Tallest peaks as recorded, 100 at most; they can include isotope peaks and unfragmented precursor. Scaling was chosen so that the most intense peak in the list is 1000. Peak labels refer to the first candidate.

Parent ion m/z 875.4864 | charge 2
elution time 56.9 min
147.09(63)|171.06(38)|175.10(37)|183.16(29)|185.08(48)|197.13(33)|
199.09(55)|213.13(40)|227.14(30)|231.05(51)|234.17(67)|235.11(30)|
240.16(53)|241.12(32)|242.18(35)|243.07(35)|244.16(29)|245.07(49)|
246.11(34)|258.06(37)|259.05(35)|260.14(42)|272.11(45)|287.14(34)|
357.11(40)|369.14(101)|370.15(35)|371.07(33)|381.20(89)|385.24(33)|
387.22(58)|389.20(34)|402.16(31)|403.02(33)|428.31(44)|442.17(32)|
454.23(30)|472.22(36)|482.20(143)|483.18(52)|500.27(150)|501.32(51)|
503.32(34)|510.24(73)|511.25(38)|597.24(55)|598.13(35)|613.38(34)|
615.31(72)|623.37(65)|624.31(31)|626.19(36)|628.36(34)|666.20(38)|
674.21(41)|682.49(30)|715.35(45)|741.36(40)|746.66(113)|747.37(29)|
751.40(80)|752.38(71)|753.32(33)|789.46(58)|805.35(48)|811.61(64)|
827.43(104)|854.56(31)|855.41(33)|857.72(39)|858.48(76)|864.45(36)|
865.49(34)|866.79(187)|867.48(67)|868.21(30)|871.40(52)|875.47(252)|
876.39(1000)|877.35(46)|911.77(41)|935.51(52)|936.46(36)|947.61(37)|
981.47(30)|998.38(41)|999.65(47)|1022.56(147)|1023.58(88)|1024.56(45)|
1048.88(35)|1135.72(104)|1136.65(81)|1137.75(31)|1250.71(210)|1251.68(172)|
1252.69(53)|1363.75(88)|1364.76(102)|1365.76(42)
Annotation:
  147.09 y1
  231.05 a2
  234.17 y2
  259.05 b2
  369.14 b3-H2O
  381.20 y3
  387.22 b3
  472.22 a4
  482.20 b4-H2O
  500.27 b4
  501.32 b4 isotope
  510.24 y4
  597.24 b5-H2O
  615.31 b5
  623.37 y5
  624.31 y5 isotope
  682.49 y12++
  746.66 y13++
  751.40 y6
  864.45 y7
  866.79 precursor-H2O++
  935.51 y8
  936.46 y8 isotope
  981.47 b9-H2O
  999.65 b9
  1022.56 y9
  1023.58 y9 isotope
  1135.72 y10
  1136.65 y10 isotope
  1250.71 y11
  1251.68 y11 isotope
  1363.75 y12
Leading candidate: EEKIDLSAIKIEFSK
ID confidence: almost certain, 99%
Lower-ranked matches: none in contention
Mods: none
Intensity explained: 40%
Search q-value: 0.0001
From protein: Myosin light chain 1/3, skeletal muscle isoform (MYL1, P05976)
Position in protein: 35-49
Organism: Homo sapiens
Measured neutral mass: 1748.958 Da
Order not shown by the fragments: none

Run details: The sample was sourced from Homo sapiens. The protease here was trypsin. Spectra were recorded on Orbitrap Fusion Lumos using HCD fragmentation. Fragment masses are of low resolution, good to about 0.5 m/z.